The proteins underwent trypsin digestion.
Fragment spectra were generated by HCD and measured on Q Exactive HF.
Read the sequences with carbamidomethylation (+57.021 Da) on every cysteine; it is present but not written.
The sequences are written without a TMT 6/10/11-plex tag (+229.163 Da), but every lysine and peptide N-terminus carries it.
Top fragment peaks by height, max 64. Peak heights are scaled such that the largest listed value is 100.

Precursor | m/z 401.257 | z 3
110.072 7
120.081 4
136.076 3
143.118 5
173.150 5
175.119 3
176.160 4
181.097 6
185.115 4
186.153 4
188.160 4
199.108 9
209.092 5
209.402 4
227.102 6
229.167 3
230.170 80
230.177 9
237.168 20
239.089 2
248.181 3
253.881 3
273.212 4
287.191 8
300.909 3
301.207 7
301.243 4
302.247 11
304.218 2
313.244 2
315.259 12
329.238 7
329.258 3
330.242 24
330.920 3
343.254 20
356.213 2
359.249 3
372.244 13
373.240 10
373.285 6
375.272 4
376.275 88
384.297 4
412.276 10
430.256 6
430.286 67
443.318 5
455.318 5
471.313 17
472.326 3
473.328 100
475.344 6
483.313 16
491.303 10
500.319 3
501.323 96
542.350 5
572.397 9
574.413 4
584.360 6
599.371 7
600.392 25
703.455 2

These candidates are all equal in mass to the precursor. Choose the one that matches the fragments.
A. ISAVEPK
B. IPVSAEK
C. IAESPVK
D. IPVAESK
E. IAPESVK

The answer is A. b and y ion matches: 8 for A, 3 for B, 5 for C, 3 for D and 4 for E.

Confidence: 0.99
Explained peaks:
- 376.28: y1
- 473.33: y2
- 237.17: y2++
- 430.26: y6++
- 343.25: b1
- 430.29: b2
- 501.32: b3
- 600.39: b4
- 359.25: y1-NH3
- 455.32: y2-H2O
- 584.36: y3-H2O
- 412.28: b2-H2O
- 483.31: b3-H2O
- 315.26: a1
- 572.40: a4
- 199.11: internal-EP-CO
- 209.09: internal-EP-H2O
- 227.10: internal-EP
- 230.17: intact tag